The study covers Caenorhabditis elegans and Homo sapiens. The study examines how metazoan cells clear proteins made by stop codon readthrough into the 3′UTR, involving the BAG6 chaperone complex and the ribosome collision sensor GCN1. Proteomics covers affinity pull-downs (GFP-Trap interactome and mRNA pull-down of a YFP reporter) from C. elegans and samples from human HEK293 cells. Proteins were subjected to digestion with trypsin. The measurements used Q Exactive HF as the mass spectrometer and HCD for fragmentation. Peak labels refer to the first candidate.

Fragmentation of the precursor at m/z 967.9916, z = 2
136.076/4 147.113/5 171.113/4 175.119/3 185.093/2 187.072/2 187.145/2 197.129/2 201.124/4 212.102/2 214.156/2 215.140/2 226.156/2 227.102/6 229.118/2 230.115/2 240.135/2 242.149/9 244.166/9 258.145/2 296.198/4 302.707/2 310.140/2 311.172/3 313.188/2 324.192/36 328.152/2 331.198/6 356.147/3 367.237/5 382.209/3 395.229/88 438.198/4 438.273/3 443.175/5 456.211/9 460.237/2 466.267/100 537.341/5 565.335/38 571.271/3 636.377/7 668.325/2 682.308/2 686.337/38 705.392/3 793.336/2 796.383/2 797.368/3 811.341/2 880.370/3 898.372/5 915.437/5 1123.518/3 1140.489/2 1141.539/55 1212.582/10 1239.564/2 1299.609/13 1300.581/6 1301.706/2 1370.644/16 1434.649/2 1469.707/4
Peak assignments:
- y1, 147.11
- y2, 244.17
- y3, 331.20
- y4, 460.24
- y6, 686.34
- y8, 915.44
- y10, 1141.54
- y10^2, 571.27
- y11, 1212.58
- y12, 1299.61
- y13, 1370.64
- y14, 1469.71
- b3, 324.19
- b4, 395.23
- b5, 466.27
- b6, 565.34
- b7, 636.38
- y2-H2O, 226.16
- y3-H2O, 313.19
- y6-H2O, 668.33
- y7-H2O, 796.38
- y7-NH3, 797.37
- y10-H2O, 1123.52
- b8-H2O, 705.39
- a2, 197.13
- a3, 296.20
- a4, 367.24
- a5, 438.27
- a6, 537.34
- internal-VA, 171.11
- internal-SP, 185.09
- internal-TQ-H2O, 212.10
- internal-PE, 227.10
- internal-TQ, 230.12
- internal-VAS-H2O, 240.14
- internal-VAA, 242.15
- internal-VAS, 258.15
- internal-PET-H2O, 310.14
- internal-PET, 328.15
- internal-PEE, 356.15
- internal-PEES, 443.18
- internal-PETQ, 456.21
- internal-PETQPE, 682.31
Peptide matches:
1) [Gln->pyro-Glu]-QIVAAVASAPETQPEESPK, probability 0.99
Molecular formula: C84H135N21O31; Theoretical neutral mass: 1933.9633 Da; Intensity explained: 90%; Bond coverage: 13 of 18; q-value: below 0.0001; Protein: 32 kDa GBP (lec-2, Q20684); Location: 942-960; Measured neutral mass: 1933.969 Da